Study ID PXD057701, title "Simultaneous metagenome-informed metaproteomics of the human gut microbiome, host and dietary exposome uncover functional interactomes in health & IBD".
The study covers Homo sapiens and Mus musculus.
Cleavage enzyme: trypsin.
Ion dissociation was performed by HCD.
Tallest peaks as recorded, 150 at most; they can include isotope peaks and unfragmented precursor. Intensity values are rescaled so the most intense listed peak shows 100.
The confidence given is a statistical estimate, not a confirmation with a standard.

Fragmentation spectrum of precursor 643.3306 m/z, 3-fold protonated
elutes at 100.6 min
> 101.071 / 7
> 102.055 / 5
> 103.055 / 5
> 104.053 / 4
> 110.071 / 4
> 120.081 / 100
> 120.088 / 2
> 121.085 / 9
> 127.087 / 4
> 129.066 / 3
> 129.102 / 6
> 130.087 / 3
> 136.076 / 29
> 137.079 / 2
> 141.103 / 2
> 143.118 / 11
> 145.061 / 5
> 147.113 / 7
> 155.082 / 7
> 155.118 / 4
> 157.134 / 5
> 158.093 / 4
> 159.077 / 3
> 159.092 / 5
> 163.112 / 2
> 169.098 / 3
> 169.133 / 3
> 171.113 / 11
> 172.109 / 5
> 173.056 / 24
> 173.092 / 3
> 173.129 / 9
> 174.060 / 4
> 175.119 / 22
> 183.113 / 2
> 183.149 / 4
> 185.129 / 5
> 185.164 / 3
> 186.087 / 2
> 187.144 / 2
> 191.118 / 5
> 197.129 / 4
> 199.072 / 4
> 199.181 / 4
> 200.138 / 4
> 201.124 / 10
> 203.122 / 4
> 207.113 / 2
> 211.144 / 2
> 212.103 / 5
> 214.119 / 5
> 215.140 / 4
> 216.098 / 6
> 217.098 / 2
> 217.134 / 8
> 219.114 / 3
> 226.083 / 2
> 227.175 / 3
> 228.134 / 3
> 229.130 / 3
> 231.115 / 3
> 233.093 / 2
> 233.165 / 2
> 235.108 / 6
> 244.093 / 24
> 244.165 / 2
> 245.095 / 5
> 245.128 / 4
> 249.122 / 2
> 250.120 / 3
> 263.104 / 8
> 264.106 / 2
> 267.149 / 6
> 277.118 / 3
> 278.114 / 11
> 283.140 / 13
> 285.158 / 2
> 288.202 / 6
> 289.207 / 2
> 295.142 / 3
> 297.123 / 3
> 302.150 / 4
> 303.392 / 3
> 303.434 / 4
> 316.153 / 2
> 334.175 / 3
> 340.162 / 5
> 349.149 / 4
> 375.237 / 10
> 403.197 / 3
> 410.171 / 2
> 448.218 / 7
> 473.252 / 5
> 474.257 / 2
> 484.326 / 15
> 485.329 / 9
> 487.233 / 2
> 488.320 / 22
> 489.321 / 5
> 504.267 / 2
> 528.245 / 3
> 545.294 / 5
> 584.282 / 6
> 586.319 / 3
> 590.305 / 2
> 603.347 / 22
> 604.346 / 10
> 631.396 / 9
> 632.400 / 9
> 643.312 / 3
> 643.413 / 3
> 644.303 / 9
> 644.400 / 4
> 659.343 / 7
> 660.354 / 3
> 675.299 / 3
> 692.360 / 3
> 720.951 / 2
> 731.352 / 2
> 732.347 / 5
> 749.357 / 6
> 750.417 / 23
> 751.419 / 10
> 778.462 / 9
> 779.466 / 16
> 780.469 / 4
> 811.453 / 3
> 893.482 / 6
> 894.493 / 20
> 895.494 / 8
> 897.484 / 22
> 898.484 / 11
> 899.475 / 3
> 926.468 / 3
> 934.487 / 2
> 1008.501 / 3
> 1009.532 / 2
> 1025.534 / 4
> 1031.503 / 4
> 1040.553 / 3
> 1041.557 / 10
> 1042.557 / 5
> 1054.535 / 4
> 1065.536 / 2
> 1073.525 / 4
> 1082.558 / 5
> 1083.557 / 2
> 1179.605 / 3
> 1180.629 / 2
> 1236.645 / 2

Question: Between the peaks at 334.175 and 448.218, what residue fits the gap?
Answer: Measured gap 114.043 versus residue mass 114.043: a match to asparagine (N).

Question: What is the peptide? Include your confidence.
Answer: VAYNPFGPGQFFDLSIR [99%]

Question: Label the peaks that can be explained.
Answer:
| m/z | ion |
|---|---|
| 175.119 | y1 |
| 288.202 | y2 |
| 375.237 | y3 |
| 488.320 | y4 |
| 603.347 | y5 |
| 750.417 | y6 |
| 897.484 | y7 |
| 1025.534 | y8 |
| 1082.558 | y9 |
| 1179.605 | y10 |
| 590.305 | y10 2+ |
| 1236.645 | y11 |
| 692.360 | y12 2+ |
| 171.113 | b2 |
| 334.175 | b3 |
| 448.218 | b4 |
| 749.357 | b7 |
| 1031.503 | b10 |
| 158.093 | y1-NH3 |
| 586.319 | y5-NH3 |
| 1008.501 | y8-NH3 |
| 504.267 | y8-H2O 2+ |
| 1065.536 | y9-NH3 |
| 528.245 | b5-NH3 |
| 731.352 | b7-H2O |
| 732.347 | b7-NH3 |
| 143.118 | a2 |
| 127.087 | GP-CO internal |
| 155.082 | GP internal |
| 173.129 | LS-CO internal |
| 183.113 | LS-H2O internal |
| 186.087 | GQ internal |
| 201.124 | LS internal |
| 207.113 | AY-CO internal |
| 212.103 | NP internal |
| 217.134 | PF-CO internal |
| 235.108 | AY internal |
| 245.128 | PF internal |
| 250.120 | YN-CO internal |
| 263.104 | FD internal |
| 267.149 | FF-CO internal |
| 278.114 | YN internal |
| 283.140 | PGQ internal |
| 295.142 | FF internal |
| 302.150 | PFG internal |
| 316.153 | DLS internal |
| 340.162 | GPGQ internal |
| 349.149 | AYN internal |
| 410.171 | FFD internal |
| 584.282 | PFGPGQ internal |
| 101.071 | immonium Q |
| 120.081 | immonium F |
| 136.076 | immonium Y |
| 121.085 | immonium F iso1 |
| 137.079 | immonium Y iso1 |
| 264.106 | FD internal iso1 |
| 289.207 | y2 iso1 |
| 489.321 | y4 iso1 |
| 604.346 | y5 iso1 |
| 751.419 | y6 iso1 |
| 898.484 | y7 iso1 |
| 1083.557 | y9 iso1 |
Probable second peptide in the scan: DGAFDFFPVLR (2+, m/z 642.33): b2 173.056, b3 244.093, y4 484.326, y5 631.396, y6 778.462, y8 1040.553